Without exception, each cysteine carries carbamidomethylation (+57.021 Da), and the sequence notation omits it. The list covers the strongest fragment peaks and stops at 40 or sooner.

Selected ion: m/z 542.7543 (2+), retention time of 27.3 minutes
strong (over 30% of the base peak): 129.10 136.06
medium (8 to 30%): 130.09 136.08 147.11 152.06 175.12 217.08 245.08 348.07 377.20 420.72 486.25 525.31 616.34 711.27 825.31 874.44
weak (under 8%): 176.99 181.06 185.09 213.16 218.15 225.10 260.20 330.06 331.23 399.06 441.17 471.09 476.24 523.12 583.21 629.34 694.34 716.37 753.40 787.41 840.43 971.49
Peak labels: 147.11: y_1 +K; 260.20: y_2 +L; 616.34: y_5 +NQN; 753.40: y_6 +H; 377.20: y_6++; 840.43: y_7 +S; 420.72: y_7++; 245.08: b_2 +DE; 583.21: b_5 +SHN; 711.27: b_6 +Q; 825.31: b_7 +N; 129.10: y_1-H2O; 130.09: y_1-NH3; 476.24: y_8-H2O++; 217.08: a_2
Assignment: DESHNQNLK
Estimated probability: 99%
Modified residues: none
Theoretical neutral mass: 1083.4945 Da
Precursor mass error: -0.4 ppm
Share of listed intensity explained: 42%
Cleavages seen: 7 of 8
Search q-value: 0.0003
Source protein: Serine/threonine-protein kinase 10 (STK10, O94804)
Position in protein: 903-911
Taxon: Homo sapiens

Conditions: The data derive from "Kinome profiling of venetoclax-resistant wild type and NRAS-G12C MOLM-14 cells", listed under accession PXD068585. Taxon: Homo sapiens. Experimental condition: strain: MOLM-14; material: cells; genotype: NRAS G12C; extract: multiplexed kinase inhibitor bead enrichment. Protease for the digest: trypsin. The fragmentation method was HCD, and the measurements were made on Q Exactive HF.